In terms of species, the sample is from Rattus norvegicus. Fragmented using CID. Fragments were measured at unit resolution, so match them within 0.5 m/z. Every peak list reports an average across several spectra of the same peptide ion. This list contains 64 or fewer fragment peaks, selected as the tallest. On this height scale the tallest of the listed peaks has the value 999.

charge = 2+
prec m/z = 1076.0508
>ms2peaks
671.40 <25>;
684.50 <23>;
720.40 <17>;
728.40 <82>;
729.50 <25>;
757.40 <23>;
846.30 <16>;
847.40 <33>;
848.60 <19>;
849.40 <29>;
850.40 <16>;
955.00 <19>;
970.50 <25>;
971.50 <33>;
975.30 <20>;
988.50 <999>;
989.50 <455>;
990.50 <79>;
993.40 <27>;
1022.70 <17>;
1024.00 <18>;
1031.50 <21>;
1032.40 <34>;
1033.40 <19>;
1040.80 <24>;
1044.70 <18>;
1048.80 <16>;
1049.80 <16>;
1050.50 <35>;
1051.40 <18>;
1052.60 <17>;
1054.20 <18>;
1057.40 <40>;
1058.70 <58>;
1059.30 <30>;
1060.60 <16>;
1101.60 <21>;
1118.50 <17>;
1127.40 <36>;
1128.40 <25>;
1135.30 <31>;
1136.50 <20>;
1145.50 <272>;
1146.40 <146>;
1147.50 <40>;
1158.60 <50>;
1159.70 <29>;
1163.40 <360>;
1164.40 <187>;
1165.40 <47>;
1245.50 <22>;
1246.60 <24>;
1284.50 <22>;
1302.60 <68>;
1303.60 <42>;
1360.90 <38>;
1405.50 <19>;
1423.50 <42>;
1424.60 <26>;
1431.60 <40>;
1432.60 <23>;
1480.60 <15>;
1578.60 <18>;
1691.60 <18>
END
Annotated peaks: 671.40 [y6] | 728.40 [y7 +G] | 988.50 [y9 +PY] | 1101.60 [y10 +I] | 1158.60 [y11 +G] | 1245.50 [y12 +S] | 1302.60 [y13 +G] | 1431.60 [y14 +E] | 849.40 [b6] | 993.40 [b8 +GS] | 1050.50 [b9 +G] | 1163.40 [b10 +I] | 1423.50 [b12 +PY] | 970.50 [y9-H2O] | 971.50 [y9-NH3] | 1284.50 [y13-H2O] | 975.30 [b8-H2O] | 1032.40 [b9-H2O] | 1145.50 [b10-H2O] | 729.50 [y7 iso1] | 850.40 [b6 iso1] | 989.50 [y9 iso1] | 1033.40 [b9-H2O iso1] | 1051.40 [b9 iso1] | 1146.40 [b10-H2O iso1] | 1159.70 [y11 iso1] | 1164.40 [b10 iso1] | 1303.60 [y13 iso1] | 1424.60 [b12 iso1] | 1432.60 [y14 iso1]
Best candidate: WLC[+57.0215]LFEGSGIPYGPINSLK - almost certain
PTMs: carbamidomethylation on C3
Elemental formula: C101H151N23O27S
Bonds covered: 8 of 18